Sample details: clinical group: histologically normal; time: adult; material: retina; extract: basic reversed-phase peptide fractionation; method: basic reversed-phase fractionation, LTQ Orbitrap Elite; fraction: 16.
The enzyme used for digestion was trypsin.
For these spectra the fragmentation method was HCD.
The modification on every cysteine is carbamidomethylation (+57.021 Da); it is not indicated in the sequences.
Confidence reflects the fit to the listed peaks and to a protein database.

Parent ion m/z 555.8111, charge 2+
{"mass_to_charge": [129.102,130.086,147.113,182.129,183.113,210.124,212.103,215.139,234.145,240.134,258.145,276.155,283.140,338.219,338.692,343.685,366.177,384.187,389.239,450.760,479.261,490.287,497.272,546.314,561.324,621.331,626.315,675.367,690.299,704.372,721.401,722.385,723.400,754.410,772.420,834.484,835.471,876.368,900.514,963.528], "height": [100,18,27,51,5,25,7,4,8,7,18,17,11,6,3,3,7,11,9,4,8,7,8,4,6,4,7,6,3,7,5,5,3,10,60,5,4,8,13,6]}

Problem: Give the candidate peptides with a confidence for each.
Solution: {"[Gln->pyro-Glu]-QVKPNATLEK": 0.99}

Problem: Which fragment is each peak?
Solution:
129.102	y1-H2O
130.086	y1-NH3
147.113	y1
183.113	a2
212.103	internal PN
215.139	internal TL
258.145	y2-H2O
276.155	y2
283.140	internal PNA
384.187	internal PNAT
389.239	y3
450.760	y8^2
490.287	y4
497.272	internal PNATL
561.324	y5
621.331	b6
626.315	internal PNATLE
675.367	y6
704.372	b7-H2O
722.385	b7
754.410	y7-H2O
772.420	y7
835.471	b8
900.514	y8